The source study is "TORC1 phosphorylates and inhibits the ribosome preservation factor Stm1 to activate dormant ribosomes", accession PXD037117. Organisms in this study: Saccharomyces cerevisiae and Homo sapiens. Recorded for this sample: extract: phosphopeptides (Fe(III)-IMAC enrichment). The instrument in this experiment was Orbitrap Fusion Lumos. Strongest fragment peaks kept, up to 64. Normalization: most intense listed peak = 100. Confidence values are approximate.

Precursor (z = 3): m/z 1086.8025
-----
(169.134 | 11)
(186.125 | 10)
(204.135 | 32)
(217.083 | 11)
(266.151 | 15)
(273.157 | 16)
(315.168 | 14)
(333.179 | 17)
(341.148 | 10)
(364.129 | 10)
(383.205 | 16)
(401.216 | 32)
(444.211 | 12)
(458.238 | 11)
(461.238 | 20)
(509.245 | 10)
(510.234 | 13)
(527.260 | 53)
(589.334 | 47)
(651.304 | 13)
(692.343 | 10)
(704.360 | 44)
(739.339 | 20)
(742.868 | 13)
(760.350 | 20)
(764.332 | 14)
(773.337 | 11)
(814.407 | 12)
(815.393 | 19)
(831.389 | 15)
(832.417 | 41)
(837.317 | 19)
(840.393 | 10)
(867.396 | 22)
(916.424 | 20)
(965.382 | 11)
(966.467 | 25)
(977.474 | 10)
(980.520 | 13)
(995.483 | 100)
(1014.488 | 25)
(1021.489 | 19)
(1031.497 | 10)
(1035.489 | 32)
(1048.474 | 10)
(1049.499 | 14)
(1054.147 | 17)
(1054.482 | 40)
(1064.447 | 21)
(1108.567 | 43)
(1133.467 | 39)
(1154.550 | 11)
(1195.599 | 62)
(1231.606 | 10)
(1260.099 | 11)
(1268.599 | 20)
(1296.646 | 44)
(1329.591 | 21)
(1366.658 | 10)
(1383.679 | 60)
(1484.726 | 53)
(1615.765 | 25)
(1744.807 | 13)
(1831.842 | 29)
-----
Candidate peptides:
1. SGKQGS(+79.97)PDQVS(+79.97)PVSEMTSTSLYQDKQEGK: secure, 99%
Modified residues: phosphorylation on S6 and phosphorylation on S11
Monoisotopic mass: 3257.3836 Da
Mass error: +0.6 ppm
Matched intensity: 83%
Bonds covered: 22 of 28
Observed mass: 3257.386 Da
Assignments: 995.483 -> y8, 1195.599 -> y10, 1383.679 -> y12, 1484.726 -> y13, 527.260 -> b6-98, 589.334 -> y5, 704.360 -> y6, 1296.646 -> y11, 1108.567 -> y9, 832.417 -> y7, 1054.482 -> prec-98(3+) iso1, 1133.467 -> b11-98, 401.216 -> b4, 204.135 -> y2, 1831.842 -> y16, 966.467 -> b10-98, 1615.765 -> y14, 1014.488 -> y18(2+), 867.396 -> b9-98, 1329.591 -> b13-98, 1064.447 -> b10, 739.339 -> b8-98, 461.238 -> y4, 916.424 -> y16(2+), 1268.599 -> y23-98(2+), 815.393 -> y7-17, 837.317 -> b8, 1054.147 -> prec-98(3+), 333.179 -> y3, 383.205 -> b4-18, 273.157 -> b3, 315.168 -> y3-18, 1744.807 -> y15, 742.868 -> y13(2+), 814.407 -> y7-18, 444.211 -> y4-17, 965.382 -> b9, 458.238 -> b5, 773.337 -> b15-98(2+), 217.083 -> internal-SE, 364.129 -> internal-VS(+79.97)P, 186.125 -> y2-18, 977.474 -> y8-18, 692.343 -> y12(2+), 341.148 -> internal-PDQ, 1366.658 -> y12-17